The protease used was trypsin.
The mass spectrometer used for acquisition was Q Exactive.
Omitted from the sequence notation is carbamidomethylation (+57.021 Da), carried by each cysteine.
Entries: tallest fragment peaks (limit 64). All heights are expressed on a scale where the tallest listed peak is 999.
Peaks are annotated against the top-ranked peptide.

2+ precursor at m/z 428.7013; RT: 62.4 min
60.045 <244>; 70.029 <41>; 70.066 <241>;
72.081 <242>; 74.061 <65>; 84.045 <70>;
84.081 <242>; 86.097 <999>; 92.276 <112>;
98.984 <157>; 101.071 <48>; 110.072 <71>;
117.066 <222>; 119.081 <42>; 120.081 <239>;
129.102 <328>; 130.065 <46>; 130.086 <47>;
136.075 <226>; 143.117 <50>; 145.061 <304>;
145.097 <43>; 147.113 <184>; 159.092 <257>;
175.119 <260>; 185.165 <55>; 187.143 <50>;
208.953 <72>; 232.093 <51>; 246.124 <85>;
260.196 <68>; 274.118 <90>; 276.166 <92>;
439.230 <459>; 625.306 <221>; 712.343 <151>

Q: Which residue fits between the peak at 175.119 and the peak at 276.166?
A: Peak-to-peak difference 101.047; matches threonine (T), residue mass 101.048.

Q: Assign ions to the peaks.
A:
  175.119 y1+ +R
  276.166 y2+ +T
  439.230 y3+ +Y
  625.306 y4+ +W
  712.343 y5+ +S
  145.061 b2+ +SG
  232.093 b3+ +S
  60.045 a1+
  117.066 a2+
  246.124 internal SW-CO
  274.118 internal SW
  74.061 imm. T
  136.075 imm. Y
  159.092 imm. W

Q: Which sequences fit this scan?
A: SGSWYTR (99%)

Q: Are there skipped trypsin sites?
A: No, none.

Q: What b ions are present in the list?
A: b2 and b3.

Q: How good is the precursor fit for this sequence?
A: Calculated m/z: 428.7010; error: +0.6 ppm.